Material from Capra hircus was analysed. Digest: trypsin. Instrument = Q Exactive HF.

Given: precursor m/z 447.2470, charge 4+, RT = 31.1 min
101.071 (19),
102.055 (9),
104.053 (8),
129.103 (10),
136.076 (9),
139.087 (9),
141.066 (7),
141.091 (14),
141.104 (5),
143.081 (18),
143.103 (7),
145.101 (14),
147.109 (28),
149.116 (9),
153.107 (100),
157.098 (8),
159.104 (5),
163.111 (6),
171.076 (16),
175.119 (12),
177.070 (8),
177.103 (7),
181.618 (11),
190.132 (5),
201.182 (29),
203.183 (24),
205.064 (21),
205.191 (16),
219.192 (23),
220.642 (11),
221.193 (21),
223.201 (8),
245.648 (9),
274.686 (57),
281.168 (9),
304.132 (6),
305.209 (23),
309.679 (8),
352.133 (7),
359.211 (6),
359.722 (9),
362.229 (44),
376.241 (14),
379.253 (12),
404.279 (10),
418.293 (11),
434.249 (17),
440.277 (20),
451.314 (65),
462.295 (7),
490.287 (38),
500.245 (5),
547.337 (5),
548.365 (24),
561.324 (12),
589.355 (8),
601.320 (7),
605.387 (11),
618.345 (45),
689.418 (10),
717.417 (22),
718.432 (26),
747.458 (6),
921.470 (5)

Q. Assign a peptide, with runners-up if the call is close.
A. [+304.2054]-GQAGVM[+15.9949]GFP[+15.9949]GPK[+304.2054]
Estimated probability: 0.90
Close rivals: none

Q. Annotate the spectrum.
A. Q immonium = 101.07; M immonium = 104.05; y2²⁺ = 274.69; int. GVM[+15.9949] = 304.13; intact tag = 305.21; y4²⁺ = 359.72; b1 = 362.23; y1 = 451.31; a2 = 462.30; b2 = 490.29; y2 = 548.37; b3 = 561.32; b4-NH3 = 601.32; y3 = 605.39; b4 = 618.35; a5 = 689.42; b5 = 717.42; y4 = 718.43; b7 = 921.47